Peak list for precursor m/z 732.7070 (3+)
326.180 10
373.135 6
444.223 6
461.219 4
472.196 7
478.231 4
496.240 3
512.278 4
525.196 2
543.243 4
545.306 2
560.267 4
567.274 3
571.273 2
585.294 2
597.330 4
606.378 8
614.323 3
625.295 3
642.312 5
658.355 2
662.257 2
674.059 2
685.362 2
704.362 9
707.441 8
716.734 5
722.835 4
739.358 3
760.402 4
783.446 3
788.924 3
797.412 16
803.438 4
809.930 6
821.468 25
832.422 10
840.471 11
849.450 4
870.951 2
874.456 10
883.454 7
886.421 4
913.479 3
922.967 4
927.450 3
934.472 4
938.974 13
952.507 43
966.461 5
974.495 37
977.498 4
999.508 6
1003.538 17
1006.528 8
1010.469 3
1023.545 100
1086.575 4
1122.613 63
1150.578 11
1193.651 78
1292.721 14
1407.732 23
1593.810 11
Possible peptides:
1) ELTSTAGEDVAVAMNTFVK(cam)R (medium)
Ion assignments:
606.378  y4
821.468  y6
952.507  y7
1023.545  y8
512.278  y8²⁺
1122.613  y9
1193.651  y10
597.330  y10²⁺
1292.721  y11
1593.810  y14
797.412  y14²⁺
883.454  y16²⁺
977.498  y18²⁺
1006.528  y8-NH3
874.456  y16-H2O²⁺
585.294  b6-H2O
642.312  b7-H2O
373.135  AGED internal

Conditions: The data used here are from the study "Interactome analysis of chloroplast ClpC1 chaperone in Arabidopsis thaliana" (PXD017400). Sample from Arabidopsis thaliana. Sample details: material: rosette leaf, StrepTactin affinity eluate. The proteins were cleaved with trypsin. Analysis was carried out on Q Exactive.